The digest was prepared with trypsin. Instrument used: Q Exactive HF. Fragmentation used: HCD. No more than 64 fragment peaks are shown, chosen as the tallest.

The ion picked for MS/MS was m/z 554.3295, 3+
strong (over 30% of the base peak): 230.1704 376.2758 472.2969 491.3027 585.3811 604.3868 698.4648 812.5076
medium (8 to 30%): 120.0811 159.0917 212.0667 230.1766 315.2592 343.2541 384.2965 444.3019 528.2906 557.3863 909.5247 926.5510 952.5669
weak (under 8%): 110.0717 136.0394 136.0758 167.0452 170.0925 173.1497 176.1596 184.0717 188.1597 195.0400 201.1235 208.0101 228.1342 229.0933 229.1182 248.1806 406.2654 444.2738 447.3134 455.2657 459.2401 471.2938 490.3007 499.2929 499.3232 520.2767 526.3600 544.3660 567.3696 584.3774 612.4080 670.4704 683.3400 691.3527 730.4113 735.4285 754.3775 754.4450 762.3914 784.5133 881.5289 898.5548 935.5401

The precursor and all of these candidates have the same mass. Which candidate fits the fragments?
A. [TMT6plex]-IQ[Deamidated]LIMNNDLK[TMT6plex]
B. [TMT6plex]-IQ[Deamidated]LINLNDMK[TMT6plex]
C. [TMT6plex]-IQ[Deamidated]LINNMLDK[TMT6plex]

The answer is C.

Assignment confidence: firm
Marked peaks:
y1	376.2758
y2	491.3027
y3	604.3868
y4	735.4285
b1	343.2541
b2	472.2969
b3	585.3811
b4	698.4648
b5	812.5076
b6	926.5510
b2-NH3	455.2657
b3-H2O	567.3696
b6-NH3	909.5247
a1	315.2592
a2	444.3019
a3	557.3863
a4	670.4704
a5	784.5133
a6	898.5548
LD-CO internal	201.1235
IN internal	228.1342
NN internal	229.0933
LD internal	229.1182
cleaved tag	230.1704